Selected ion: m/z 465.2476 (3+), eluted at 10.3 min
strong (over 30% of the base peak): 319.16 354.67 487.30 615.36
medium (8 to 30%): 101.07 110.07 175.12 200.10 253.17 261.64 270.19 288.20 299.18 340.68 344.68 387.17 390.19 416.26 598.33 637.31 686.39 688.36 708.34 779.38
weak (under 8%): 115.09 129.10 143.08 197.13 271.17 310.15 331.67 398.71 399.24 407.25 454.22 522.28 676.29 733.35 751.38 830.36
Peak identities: 175.12 (y1 +R); 288.20 (y2 +L); 416.26 (y3 +Q); 487.30 (y4 +A); 615.36 (y5 +Q); 686.39 (y6 +A); 270.19 (b2 +LR); 407.25 (b3 +H); 522.28 (b4 +D); 261.64 (b4^2+); 637.31 (b5 +D); 319.16 (b5^2+); 708.34 (b6 +A); 354.67 (b6^2+); 779.38 (b7 +A); 390.19 (b7^2+); 454.22 (b8^2+ +Q); 271.17 (y2-NH3); 598.33 (y5-NH3); 253.17 (b2-NH3); 310.15 (b5-H2O^2+); 751.38 (a7); 115.09 (AA-CO internal); 143.08 (AA internal); 200.10 (AQ internal); 101.07 (imm. Q); 110.07 (imm. H)
Interpretation: LRHDDAAQAQLR
Est. probability: 99%
PTMs: none | Calculated monoisotopic mass: 1392.7222 Da | Intensity explained: 82% | Cleavages seen: 10 of 11 | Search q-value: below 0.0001

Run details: organism=Myxococcus xanthus DK 1622. Sample details: strain: DK1622 derivative. Proteins were digested with trypsin. Recorded on Q Exactive.